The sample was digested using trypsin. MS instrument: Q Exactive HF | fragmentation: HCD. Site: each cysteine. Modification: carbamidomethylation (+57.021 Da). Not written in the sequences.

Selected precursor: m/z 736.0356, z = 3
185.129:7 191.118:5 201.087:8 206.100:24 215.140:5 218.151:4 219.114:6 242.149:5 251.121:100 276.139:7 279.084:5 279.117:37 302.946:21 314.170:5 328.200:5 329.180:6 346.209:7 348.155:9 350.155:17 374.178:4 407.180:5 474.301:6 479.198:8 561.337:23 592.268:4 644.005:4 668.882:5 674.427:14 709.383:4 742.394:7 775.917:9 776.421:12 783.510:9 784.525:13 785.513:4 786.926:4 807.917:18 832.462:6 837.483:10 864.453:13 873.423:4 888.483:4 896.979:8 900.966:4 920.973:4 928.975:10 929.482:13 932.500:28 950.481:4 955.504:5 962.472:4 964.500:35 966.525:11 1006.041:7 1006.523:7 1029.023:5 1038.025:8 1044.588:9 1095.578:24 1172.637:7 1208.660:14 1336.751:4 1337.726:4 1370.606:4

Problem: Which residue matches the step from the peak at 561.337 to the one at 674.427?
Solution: Here the gap is 113.090, a match for leucine or isoleucine (L/I) with its residue mass of 113.084.

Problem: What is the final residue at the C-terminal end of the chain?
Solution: K, lysine.

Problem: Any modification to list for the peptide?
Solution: Yes. What should be reported: oxidation on M7.

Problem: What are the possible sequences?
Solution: MFAEIMM(ox)KIEEYISKQAK
Confidence: 0.90
Other possibilities: MFAEIM(ox)MKIEEYISKQAK (prob. 0.10)
The site of the modification is ambiguous.

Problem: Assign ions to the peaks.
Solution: int(FA-CO) 191.12; int(AE) 201.09; y2 218.15; int(FA) 219.11; a2 251.12; int(M(ox)K) 276.14; int(MM(ox)) 279.08; b2 279.12; int(AEI) 314.17; y3-H2O 328.20; y3-NH3 329.18; y3 346.21; int(FAE) 348.16; b3 350.16; int(EIM) 374.18; int(MM(ox)K) 407.18; y4 474.30; b4 479.20; y5 561.34; y11 2+ 668.88; y6 674.43; y12 2+ 742.39; y13-CH4SO 2+ 775.92; y13-CH4SO 2+ isotope 776.42; y13 2+ 807.92; y14-CH4SO 2+ 832.46; y7 837.48; y14 2+ 864.45; y15-CH4SO 2+ 896.98; y15 2+ 928.98; y15 2+ isotope 929.48; y16-CH4SO 2+ 932.50; y16-H2O 2+ 955.50; y16 2+ 964.50; y8 966.53; y17-CH4SO 2+ 1006.04; y17-H2O 2+ 1029.02; y17 2+ 1038.03; y9 1095.58; y10 1208.66; y11 1336.75

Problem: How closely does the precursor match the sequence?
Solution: The deviation from the calculated m/z of 736.0367 is -1.5 ppm.

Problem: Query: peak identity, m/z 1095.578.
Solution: At m/z 1095.578 the ion is y9, which denotes the last 9 residues (EEYISKQAK), charge 1+.

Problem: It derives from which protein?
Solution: U4/U6 small nuclear ribonucleoprotein Prp31 (PRPF31, Q8WWY3), residues 59 to 76.